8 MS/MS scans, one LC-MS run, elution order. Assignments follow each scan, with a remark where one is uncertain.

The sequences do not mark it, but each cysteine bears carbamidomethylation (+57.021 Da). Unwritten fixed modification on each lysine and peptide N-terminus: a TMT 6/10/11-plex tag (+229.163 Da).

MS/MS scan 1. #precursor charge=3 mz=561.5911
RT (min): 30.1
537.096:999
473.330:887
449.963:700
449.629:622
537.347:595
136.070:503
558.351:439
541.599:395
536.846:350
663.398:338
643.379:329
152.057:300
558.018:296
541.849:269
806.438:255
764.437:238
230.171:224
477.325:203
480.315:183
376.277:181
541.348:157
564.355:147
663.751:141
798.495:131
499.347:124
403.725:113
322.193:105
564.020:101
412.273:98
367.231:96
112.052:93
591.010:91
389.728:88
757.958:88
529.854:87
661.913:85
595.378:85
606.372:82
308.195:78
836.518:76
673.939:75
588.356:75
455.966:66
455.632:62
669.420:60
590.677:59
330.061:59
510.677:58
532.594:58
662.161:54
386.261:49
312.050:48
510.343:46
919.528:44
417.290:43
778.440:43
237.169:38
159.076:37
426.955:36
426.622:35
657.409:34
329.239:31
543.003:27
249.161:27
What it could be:
1. HLY[Phospho]DT[Phospho]GETK via the M+1 peak (confidence 60%)
Neutral mass: 1681.751 Da (M+1 peak)
Ions assigned: intact tag at 230.171, y2 at 477.325, b2 at 480.315, y1 at 376.277, b1 at 367.231, y3 at 606.372, y3-H2O at 588.356

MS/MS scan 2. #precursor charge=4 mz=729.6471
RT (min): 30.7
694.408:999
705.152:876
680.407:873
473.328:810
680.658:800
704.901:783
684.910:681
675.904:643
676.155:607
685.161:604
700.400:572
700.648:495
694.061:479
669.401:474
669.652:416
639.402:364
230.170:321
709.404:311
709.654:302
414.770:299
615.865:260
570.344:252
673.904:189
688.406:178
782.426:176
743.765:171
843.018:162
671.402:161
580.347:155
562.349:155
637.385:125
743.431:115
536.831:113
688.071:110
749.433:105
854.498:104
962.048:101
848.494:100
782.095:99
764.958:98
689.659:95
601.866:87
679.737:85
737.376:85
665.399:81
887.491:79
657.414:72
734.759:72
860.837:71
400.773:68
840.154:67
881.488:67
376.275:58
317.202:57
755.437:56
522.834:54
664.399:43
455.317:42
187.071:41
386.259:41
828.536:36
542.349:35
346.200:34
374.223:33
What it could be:
1. SGPKPFSAPKPQTS[Phospho]PS[Phospho]PK via the M+1 peak (confidence 85%)
2. SGPKPFSAPKPQT[Phospho]SPS[Phospho]PK via the M+1 peak (confidence 10%)
The peaks do not settle the modification site.
Calculated mass: 2913.5578 Da
Bond coverage: 11 of 17
From protein: Adenylyl cyclase-associated protein 1 (CAP1, Q01518)
Neutral mass: 2914.559 Da (M+1 peak)
Order not shown by the fragments: P3-K4, P5-F6, P9-K10, P11-Q12, T13-S14, P15-S16
Ions assigned (first sequence): precursor-H3PO4++++ 13C at 705.152, y2 at 473.328, precursor-H3PO4++++ at 704.901, y4-H3PO4 at 639.402, intact tag at 230.170, b4++ at 414.770, b8++ at 615.865, b10++ at 843.018, b7++ at 580.347, b10+++ at 562.349, b12+++ at 637.385, b6++ at 536.831, y4 at 737.376, y1 at 376.275, b1 at 317.202, y2-H2O at 455.317, b4 at 828.536, y3-H3PO4 at 542.349, b2 at 374.223

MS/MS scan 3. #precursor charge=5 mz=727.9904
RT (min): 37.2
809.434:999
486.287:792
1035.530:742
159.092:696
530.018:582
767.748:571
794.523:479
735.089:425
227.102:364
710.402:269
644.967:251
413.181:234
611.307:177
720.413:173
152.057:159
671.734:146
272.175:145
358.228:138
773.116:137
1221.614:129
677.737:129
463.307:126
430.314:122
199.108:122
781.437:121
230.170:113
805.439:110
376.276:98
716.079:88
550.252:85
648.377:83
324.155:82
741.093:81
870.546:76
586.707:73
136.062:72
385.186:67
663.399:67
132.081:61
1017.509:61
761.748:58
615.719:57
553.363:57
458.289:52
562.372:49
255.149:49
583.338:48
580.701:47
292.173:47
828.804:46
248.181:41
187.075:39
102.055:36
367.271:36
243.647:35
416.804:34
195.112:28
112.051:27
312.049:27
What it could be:
1. QQPPEPEWIGDGESTS[Phospho]PSDKVVKK via the M+1 peak (confidence 65%)
2. QQPPEPEWIGDGES[Phospho]TSPSDKVVKK via the M+1 peak (confidence 25%)
3. QQPPEPEWIGDGEST[Phospho]SPSDKVVKK via the M+1 peak (confidence 5%)
The peaks do not settle the modification site.
From protein: ATP-binding cassette sub-family F member 1 (ABCF1, Q8NE71)
Neutral mass: 3634.916 Da (M+1 peak)
Ions assigned (first sequence): b5 at 809.434, b2 at 486.287, b7 at 1035.530, W immonium at 159.092, y8+++ at 530.018, y15+++ at 767.748, y8++ at 794.523, int(PE) at 227.102, y13+++ at 710.402, y5++ at 644.967, int(PEW) at 413.181, b1 at 358.228, b8 at 1221.614, y5+++ at 430.314, int(PE-CO) at 199.108, a5 at 781.437, intact tag at 230.170, y16+++ at 805.439, y1 at 376.276, int(PPEPE) at 550.252, y11+++ at 648.377, int(PPE) at 324.155, a2 at 458.289, b3 at 583.338, E immonium at 102.055, y2++ at 367.271, y3++ at 416.804, int(PP) at 195.112

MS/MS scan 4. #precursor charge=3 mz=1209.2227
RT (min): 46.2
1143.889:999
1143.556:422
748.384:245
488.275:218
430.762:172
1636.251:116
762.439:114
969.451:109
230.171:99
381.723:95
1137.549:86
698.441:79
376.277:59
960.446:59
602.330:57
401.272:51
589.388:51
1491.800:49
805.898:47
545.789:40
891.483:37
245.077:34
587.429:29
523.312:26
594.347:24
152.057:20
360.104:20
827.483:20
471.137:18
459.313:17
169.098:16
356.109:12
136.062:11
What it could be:
1. KNT[Phospho]FTAWSDEES[Phospho]DYEIDDRDVNK via the M+1 peak (confidence 35%)
2. KNTFTAWS[Phospho]DEES[Phospho]DYEIDDRDVNK via the M+1 peak (confidence 30%)
3. KNTFT[Phospho]AWSDEES[Phospho]DYEIDDRDVNK via the M+1 peak (confidence 25%)
The peaks do not settle the modification site.
From protein: La-related protein 1 (LARP1, Q6PKG0)
Neutral mass: 3624.646 Da (M+1 peak)
Ions assigned (first sequence): y10++ at 748.384, y6++ at 488.275, y5++ at 430.762, y14-H3PO4++ at 969.451, intact tag at 230.171, y1 at 376.277, y8++ at 602.330, y3 at 589.388, b9-H3PO4 at 1491.800, y11++ at 805.898, y7++ at 545.789, b1 at 587.429

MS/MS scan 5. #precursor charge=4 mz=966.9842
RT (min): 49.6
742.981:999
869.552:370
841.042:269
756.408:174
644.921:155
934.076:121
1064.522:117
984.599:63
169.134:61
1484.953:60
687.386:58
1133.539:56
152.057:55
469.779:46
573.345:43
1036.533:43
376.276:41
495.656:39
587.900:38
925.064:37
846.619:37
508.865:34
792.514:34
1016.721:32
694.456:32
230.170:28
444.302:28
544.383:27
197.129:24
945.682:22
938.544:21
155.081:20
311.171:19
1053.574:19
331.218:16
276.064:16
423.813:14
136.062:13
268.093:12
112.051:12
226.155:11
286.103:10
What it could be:
1. TLENS[Phospho]PISS[Phospho]CDTSDTEGPVPVNSAAVLKK via the M+1 peak (confidence 35%)
2. TLENS[Phospho]PISSCDTS[Phospho]DTEGPVPVNSAAVLKK via the M+1 peak (confidence 35%)
3. TLENS[Phospho]PISSCDT[Phospho]SDTEGPVPVNSAAVLKK via the M+1 peak (confidence 15%)
4. TLENS[Phospho]PIS[Phospho]SCDTSDTEGPVPVNSAAVLKK via the M+1 peak (confidence 15%)
The peaks do not settle the modification site.
From protein: Actin filament-associated protein 1 (AFAP1, Q8N556)
Neutral mass: 3863.908 Da (M+1 peak)
Ions assigned (first sequence): y10++ at 742.981, y13++ at 869.552, y12++ at 841.042, b5-H3PO4 at 756.408, y8++ at 644.921, y14++ at 934.076, b7 at 1064.522, y15++ at 984.599, int(PV-CO) at 169.134, y10 at 1484.953, b4 at 687.386, b8-H2O at 1133.539, b3 at 573.345, a7 at 1036.533, y1 at 376.276, y10+++ at 495.656, y7++ at 587.900, y14-H2O++ at 925.064, y3 at 846.619, y5++ at 508.865, y11++ at 792.514, y5 at 1016.721, y9++ at 694.456, intact tag at 230.170, b2 at 444.302, y6++ at 544.383, int(PV) at 197.129, y4 at 945.682, int(GP) at 155.081, int(PVN) at 311.171, b8-H3PO4 at 1053.574, b1 at 331.218, int(CD) at 276.064, y3++ at 423.813

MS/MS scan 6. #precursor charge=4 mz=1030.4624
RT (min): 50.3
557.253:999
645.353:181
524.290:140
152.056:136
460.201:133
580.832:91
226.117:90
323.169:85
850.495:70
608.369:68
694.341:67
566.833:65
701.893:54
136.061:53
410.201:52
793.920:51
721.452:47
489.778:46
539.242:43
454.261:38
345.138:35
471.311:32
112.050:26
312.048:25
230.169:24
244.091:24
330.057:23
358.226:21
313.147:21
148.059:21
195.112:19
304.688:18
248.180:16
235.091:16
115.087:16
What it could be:
1. QLHLEGAS[Phospho]LELS[Phospho]DDDTESKTSDVN[Deamidated]ETQPPQSE (confidence 45%)
2. QLHLEGAS[Phospho]LELS[Phospho]DDDTESKTSDVNETQ[Deamidated]PPQSE (confidence 10%)
3. QLHLEGAS[Phospho]LELSDDDTESKTS[Phospho]DVNETQPPQSE via the M+1 peak (confidence 10%)
4. QLHLEGAS[Phospho]LELSDDDTES[Phospho]KTSDVNETQPPQSE via the M+1 peak (confidence 10%)
Neutral mass: 4117.820 Da
Ions assigned (first sequence): y5 at 557.253, b10-H3PO4++ at 645.353, b8-H3PO4++ at 524.290, y4 at 460.201, b9-H3PO4++ at 580.832, int(QP) at 226.117, int(QPP) at 323.169, b5 at 850.495, b3 at 608.369, b10++ at 694.341, b11-H3PO4++ at 701.893, int(PPQS) at 410.201, b4 at 721.452, b7++ at 489.778, y5-H2O at 539.242, b6++ at 454.261, y3-H2O at 345.138, b2 at 471.311, intact tag at 230.169, b1 at 358.226, int(PQS) at 313.147, y1 at 148.059, int(PP) at 195.112, b3++ at 304.688, y2 at 235.091

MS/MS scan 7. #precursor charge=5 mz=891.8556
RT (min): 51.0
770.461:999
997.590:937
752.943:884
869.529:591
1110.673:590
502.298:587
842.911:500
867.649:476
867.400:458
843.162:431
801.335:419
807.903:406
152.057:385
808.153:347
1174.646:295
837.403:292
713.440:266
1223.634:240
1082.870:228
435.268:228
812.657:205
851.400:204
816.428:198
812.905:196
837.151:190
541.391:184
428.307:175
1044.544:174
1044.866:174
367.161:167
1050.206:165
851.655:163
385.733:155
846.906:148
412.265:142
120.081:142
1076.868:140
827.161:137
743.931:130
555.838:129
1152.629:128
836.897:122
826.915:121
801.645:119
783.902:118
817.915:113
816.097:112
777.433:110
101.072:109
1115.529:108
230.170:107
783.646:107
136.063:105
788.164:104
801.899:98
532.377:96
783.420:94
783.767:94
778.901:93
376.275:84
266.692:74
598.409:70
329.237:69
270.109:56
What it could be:
1. VVLGDGVQLPPGDYSTT[Phospho]PGGTLFSTT[Phospho]PGGTRIIYDRK via the M+1 peak (confidence 20%)
2. VVLGDGVQLPPGDYSTT[Phospho]PGGTLFS[Phospho]TTPGGTRIIYDRK via the M+1 peak (confidence 15%)
3. VVLGDGVQLPPGDYS[Phospho]TTPGGTLFSTT[Phospho]PGGTRIIYDRK via the M+1 peak (confidence 10%)
4. VVLGDGVQLPPGDYS[Phospho]TTPGGTLFS[Phospho]TTPGGTRIIYDRK via the M+1 peak (confidence 5%)
The peaks do not settle the modification site.
Neutral mass: 4454.242 Da (M+1 peak)
Ions assigned (first sequence): b6 at 770.461, b8 at 997.590, y11++ at 752.943, b7 at 869.529, b9 at 1110.673, y11+++ at 502.298, y20-H3PO4++ at 1174.646, b5 at 713.440, y20++ at 1223.634, y20+++ 13C at 816.428, b3 at 541.391, b2 at 428.307, int(PPGD) at 367.161, F immonium at 120.081, y11-H2O++ at 743.931, y20+++ at 816.097, Q immonium at 101.072, y28+++ at 1115.529, intact tag at 230.170, y2 at 532.377, y1 at 376.275, y2++ at 266.692, b4 at 598.409, b1 at 329.237, int(PGD) at 270.109

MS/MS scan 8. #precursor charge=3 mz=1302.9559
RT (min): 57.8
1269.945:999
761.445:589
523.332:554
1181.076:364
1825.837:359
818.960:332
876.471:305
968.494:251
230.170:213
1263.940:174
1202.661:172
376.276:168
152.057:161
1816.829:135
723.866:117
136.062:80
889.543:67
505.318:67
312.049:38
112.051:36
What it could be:
1. AKNWEDEDFYDS[Phospho]DDDTFLDRTGLIEK via the M+2 peak (confidence 90%)
Calculated mass: 3903.8337 Da
Bond coverage: 8 of 25
From protein: Kanadaptin (SLC4A1AP, Q9BWU0)
Neutral mass: 3905.846 Da (M+2 peak)
Order not shown by the fragments: A1-D6, E7-D8, F9-D13, T16-D19, R20-I24
Ions assigned: y11++ at 761.445, y7++ at 523.332, y18-H3PO4++ at 1181.076, y12++ at 818.960, y13++ at 876.471, y15-H3PO4++ at 968.494, intact tag at 230.170, b6 at 1202.661, y1 at 376.276, b8++ at 723.866, y2 at 505.318

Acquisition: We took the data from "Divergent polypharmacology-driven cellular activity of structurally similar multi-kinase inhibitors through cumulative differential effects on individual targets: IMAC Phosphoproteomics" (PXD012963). The sample was sourced from Homo sapiens. Sample details: strain: NCI-H1155; material: cells; health: lung cancer cell line; dose: 1 µM; time: 3 h; extract: IMAC phosphopeptide enrichment; tmt channels: DMSO vehicle, foretinib, cabozantinib (duplicates each). Proteolytic enzyme: trypsin. For these measurements the instrument was Q Exactive.